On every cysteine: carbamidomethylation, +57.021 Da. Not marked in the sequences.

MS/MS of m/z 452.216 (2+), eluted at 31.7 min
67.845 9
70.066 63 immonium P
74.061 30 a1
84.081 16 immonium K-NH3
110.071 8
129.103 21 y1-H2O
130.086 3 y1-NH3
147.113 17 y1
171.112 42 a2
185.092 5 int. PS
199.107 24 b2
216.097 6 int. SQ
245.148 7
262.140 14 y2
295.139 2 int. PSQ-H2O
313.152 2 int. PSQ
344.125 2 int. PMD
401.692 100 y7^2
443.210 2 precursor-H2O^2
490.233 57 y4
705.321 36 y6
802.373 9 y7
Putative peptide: TPSQPMDK
Reliability: 0.99
Modifications: none
Formula: C37H62N10O14S
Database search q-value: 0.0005
From protein: Uncharacterized protein (PP_5391, Q88BZ2)
Taxon: Pseudomonas putida
Neutral mass: 902.417 Da

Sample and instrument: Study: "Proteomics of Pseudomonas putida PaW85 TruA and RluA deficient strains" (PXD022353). Biological source: Pseudomonas putida KT2440. Sample conditions: strain: PaW85 (KT2440 isogenic); material: whole cells; genotype: rluA deletion; medium: M9 glucose + casamino acids; time: mid-log phase. The enzyme used for digestion was trypsin. The mass spectrometer was LTQ Orbitrap XL.